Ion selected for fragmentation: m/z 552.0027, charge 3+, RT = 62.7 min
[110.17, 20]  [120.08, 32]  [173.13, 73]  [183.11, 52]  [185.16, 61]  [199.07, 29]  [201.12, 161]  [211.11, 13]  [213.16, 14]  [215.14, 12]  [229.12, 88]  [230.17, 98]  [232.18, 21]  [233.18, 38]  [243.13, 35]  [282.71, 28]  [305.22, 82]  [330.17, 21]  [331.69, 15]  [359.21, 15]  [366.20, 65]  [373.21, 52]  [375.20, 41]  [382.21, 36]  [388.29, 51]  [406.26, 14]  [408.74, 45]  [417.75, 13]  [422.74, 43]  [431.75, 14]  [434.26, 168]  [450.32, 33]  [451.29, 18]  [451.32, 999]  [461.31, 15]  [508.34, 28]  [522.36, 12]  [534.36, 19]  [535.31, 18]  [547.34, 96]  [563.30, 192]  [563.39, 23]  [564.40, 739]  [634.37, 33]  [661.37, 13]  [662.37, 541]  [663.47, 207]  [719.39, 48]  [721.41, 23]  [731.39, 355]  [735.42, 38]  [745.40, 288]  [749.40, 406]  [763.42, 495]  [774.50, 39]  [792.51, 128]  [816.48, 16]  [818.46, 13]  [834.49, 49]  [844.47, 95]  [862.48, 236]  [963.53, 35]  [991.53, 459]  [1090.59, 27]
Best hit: [TMTpro]-EEVSIEVLK[TMTpro] - 0.75 / [TMTpro]-ELDTVEVLK[TMTpro] - 0.20
More than one sequence is compatible with the scan.
Precursor neutral mass: 1652.986 Da
Matched peaks (top candidate): internal SI-CO 173.13 | internal SI-H2O 183.11 | internal VL-CO 185.16 | internal SI 201.12 | internal EV-H2O 211.11 | internal VL 213.16 | internal IE-CO 215.14 | internal EV 229.12 | internal IE 243.13 | y2^2 282.71 | cleaved tag 305.22 | internal SIE 330.17 | a1 406.26 | b1 434.26 | y1 451.32 | a2 535.31 | b2 563.30 | y2 564.40 | a3 634.37 | b3 662.37 | y3 663.47 | a4 721.41 | b4-H2O 731.39 | b4 749.40 | y4-H2O 774.50 | y4 792.51 | a5 834.49 | b5-H2O 844.47 | b5 862.48 | a6 963.53 | b6 991.53 | b7 1090.59

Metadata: Organism(s): Homo sapiens. The sample: material: cells. The proteins had been digested by trypsin. Fragmentation was done with HCD.